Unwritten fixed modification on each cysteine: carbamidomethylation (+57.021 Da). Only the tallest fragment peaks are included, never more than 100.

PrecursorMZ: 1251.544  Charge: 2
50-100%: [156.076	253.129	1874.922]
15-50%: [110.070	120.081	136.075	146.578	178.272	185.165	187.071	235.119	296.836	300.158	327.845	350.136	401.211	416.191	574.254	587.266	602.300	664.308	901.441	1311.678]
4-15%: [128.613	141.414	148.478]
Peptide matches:
* ELGEYFSDFFTSQTGETFYPH: good, 90%
Chemical formula: C117H152N24O38; Calculated mass: 2501.0699 Da; Bonds covered: 5 of 20; Protein: UPF0637 protein SAV1106 (SAV1106, Q931T8); Residues: 36-56; Protein's organism: Staphylococcus aureus; Termini: one end was not made by the enzyme
Assignments:
| m/z | ion |
|---|---|
| 110.070 | immonium H |
| 120.081 | immonium F |
| 136.075 | immonium Y |
| 156.076 | y1 |
| 187.071 | int. GE |
| 235.119 | y2-H2O |
| 253.129 | y2 |
| 300.158 | b3 |
| 350.136 | int. GEY |
| 416.191 | y3 |
| 574.254 | b5-H2O |
| 664.308 | y5 |

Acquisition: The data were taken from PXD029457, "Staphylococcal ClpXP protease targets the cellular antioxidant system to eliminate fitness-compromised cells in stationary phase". The sample is from Staphylococcus aureus. Proteolysis was carried out with trypsin. What were the spectra measured on? Orbitrap Fusion Lumos.